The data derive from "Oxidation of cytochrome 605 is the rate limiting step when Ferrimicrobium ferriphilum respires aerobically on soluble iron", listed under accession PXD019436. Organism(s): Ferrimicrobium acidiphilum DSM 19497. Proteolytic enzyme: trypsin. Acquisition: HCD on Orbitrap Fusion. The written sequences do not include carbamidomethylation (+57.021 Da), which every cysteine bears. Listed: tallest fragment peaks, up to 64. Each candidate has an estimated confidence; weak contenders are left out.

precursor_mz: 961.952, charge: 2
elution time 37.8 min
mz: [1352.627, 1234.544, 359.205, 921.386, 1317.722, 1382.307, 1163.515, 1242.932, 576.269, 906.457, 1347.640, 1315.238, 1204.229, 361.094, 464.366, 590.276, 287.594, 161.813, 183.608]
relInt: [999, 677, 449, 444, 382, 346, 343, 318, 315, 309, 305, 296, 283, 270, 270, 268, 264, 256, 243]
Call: AVEFEIAELDSSGSEPSR
Estimated confidence: 0.90
Formula: C81H127N21O33; Calculated mass: 1921.8905 Da; Explained intensity: 36%; Backbone bonds with an ion: 5 of 17; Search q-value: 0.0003; Protein: Uncharacterized protein (FEAC_21220, A0A0D8FS95); Order not fixed by the main ion series: A1-E5, E8-L9, D10-E15, P16-R18
Annotation: y3 +PSR 359.205, y9 921.386, y11 +EL 1163.515, y12 +A 1234.544, y13 +I 1347.640, b5 576.269